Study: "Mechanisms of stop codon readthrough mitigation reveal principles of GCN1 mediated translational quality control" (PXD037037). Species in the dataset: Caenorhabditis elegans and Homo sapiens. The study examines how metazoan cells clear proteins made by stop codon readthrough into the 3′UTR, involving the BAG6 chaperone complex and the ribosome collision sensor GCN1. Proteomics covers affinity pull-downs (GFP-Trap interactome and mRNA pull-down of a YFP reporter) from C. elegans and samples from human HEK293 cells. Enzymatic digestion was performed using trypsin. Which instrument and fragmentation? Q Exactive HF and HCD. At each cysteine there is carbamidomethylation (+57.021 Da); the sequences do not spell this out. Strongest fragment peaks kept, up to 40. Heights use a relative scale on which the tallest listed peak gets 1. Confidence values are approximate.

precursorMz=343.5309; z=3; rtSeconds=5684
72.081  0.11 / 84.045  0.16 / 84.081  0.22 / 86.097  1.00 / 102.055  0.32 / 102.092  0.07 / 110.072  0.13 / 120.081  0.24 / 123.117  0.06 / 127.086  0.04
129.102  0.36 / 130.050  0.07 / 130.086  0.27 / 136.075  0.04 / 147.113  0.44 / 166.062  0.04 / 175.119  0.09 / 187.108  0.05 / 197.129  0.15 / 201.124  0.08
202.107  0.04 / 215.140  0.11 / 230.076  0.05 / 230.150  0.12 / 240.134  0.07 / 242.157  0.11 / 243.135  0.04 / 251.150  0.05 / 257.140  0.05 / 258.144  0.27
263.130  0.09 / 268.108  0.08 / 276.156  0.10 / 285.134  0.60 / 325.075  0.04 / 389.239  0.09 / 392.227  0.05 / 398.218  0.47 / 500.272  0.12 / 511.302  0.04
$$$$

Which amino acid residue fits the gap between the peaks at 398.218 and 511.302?
The observed gap, 113.084, agrees with the residue mass of leucine or isoleucine (L/I), 113.084.

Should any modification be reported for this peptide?
No, none.

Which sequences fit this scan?
FHLLELEK
Confidence in the match: firm
Close rivals: none close

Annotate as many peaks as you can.
84.05 is Imm-E-H2O, 84.08 is Imm-K-NH3, 86.10 is Imm-L/I, 102.06 is Imm-E, 110.07 is Imm-H, 120.08 is Imm-F, 129.10 is y1-H2O, 130.09 is y1-NH3, 147.11 is y1, 215.14 is internal-LE-CO, 243.14 is internal-LE, 251.15 is internal-HL, 257.14 is a2, 258.14 is y2-H2O, 276.16 is y2, 285.13 is b2, 389.24 is y3, 398.22 is b3, 500.27 is y4-H2O, 511.30 is b4